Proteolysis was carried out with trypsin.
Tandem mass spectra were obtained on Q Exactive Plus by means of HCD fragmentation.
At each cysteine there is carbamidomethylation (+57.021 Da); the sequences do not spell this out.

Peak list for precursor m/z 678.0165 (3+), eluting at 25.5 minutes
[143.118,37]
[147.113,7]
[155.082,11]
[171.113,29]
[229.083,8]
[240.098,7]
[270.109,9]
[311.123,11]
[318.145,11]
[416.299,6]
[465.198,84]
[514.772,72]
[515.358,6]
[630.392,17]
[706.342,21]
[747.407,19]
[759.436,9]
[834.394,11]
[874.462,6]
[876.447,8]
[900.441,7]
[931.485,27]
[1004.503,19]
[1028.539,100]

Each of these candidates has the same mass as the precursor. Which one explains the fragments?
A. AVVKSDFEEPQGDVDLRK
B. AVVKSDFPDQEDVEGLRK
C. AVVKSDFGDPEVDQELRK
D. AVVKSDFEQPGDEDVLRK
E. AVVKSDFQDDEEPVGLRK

Answer: D (AVVKSDFEQPGDEDVLRK). How many b and y ions match? 7 for A, 5 for B, 5 for C, 12 for D and 5 for E.

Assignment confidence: confident
Ion assignments: 143.12 = a2, 147.11 = y1, 155.08 = PG internal, 171.11 = b2, 270.11 = PGD internal, 416.30 = y3, 514.77 = y9(2+), 630.39 = y5, 747.41 = b7, 759.44 = y6, 874.46 = y7, 876.45 = b8, 931.49 = y8, 1004.50 = b9, 1028.54 = y9